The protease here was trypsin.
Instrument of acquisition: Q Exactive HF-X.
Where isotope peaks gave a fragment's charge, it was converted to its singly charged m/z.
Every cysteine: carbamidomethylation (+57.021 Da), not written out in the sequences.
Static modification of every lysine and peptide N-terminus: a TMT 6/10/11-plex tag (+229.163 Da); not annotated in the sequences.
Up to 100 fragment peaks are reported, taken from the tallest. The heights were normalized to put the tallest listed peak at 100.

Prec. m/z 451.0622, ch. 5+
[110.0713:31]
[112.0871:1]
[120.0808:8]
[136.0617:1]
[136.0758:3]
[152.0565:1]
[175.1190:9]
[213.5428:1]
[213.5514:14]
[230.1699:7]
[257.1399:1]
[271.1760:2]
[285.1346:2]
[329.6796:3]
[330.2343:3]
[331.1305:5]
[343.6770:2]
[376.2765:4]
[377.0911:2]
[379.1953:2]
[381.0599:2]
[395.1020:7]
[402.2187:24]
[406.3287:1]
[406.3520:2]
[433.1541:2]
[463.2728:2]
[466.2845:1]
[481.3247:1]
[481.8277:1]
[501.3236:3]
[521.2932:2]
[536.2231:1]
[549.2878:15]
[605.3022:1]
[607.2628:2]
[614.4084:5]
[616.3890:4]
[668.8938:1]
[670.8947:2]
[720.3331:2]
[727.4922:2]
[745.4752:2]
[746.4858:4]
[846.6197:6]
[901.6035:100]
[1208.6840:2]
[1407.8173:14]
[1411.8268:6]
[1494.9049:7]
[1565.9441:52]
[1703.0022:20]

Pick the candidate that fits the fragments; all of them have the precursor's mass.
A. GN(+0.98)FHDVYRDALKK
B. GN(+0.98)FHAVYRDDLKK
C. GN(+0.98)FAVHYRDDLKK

It's B: GN(+0.98)FHAVYRDDLKK.

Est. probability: 98%
Fragment assignments: 376.2765 is y1 | 846.6197 is y3 | 481.3247 is y4^2+ | 1494.9049 is y8 | 1565.9441 is y9 | 1703.0022 is y10 | 402.2187 is b2 | 549.2878 is b3 | 343.6770 is b4^2+ | 379.1953 is b5^2+ | 521.2932 is a3 | 257.1399 is int(FH-CO) | 285.1346 is int(FH) | 110.0713 is imm(H) | 112.0871 is imm(R-NH3) | 120.0808 is imm(F) | 136.0758 is imm(Y) | 230.1699 is whole tag